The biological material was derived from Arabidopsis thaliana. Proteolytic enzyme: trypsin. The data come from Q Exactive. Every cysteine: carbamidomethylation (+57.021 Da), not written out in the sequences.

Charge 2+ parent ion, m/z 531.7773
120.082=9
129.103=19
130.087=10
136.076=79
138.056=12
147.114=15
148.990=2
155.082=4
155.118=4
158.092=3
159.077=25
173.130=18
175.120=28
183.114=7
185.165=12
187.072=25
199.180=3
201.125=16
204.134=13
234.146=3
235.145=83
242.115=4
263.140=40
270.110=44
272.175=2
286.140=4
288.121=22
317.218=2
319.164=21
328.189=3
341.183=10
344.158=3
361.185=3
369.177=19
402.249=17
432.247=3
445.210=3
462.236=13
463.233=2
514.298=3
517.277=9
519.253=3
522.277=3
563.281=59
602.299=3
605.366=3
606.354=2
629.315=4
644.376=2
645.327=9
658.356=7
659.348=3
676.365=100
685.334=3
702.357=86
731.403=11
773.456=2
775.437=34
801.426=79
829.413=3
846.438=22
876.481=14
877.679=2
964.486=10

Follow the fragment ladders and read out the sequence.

At charge 2+, a precursor m/z of 531.7773 gives a neutral mass of 1061.540 Da.

y ions in order from the C-terminus, measured from water plus a proton (19.018):
y1 175.120: +156.102 = R
y? 361.185: +186.065 = maybe W, or A + D, or E + G; order not shown
y? 462.236: +101.051 = T
y? 563.281: +101.045 = T
y? 676.365: +113.084 = L/I
y? 775.437: +99.072 = V
y? 876.481: +101.044 = T
What remains between the final y ion and the whole peptide (MH+)? 186.07 = maybe W, or A + D, or E + G; order not shown

Reading from the N-terminal end, the b series starts at a proton (1.007):
b? 187.072: +186.065 = maybe W, or A + D, or E + G; order not shown
b? 288.121: +101.049 = T

Partial sequence: [186.065]TVLTT[186.065]R. L stands for leucine or isoleucine, which have the same mass.

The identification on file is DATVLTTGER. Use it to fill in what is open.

The gap of 186.065 is DA, calculated 186.064.
The gap of 186.065 is GE, calculated 186.064.
Peptide mass: 1061.535 Da (calculated).

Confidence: very high
Fragment assignments: 175.120 = y1; 361.185 = y3; 462.236 = y4; 563.281 = y5; 676.365 = y6; 775.437 = y7; 876.481 = y8; 187.072 = b2; 288.121 = b3; 158.092 = y1-NH3; 344.158 = y3-NH3; 445.210 = y4-NH3; 658.356 = y6-H2O; 270.110 = b3-H2O; 369.177 = b4-H2O; 159.077 = a2; 173.130 = TV-CO internal; 183.114 = TV-H2O internal; 201.125 = TV internal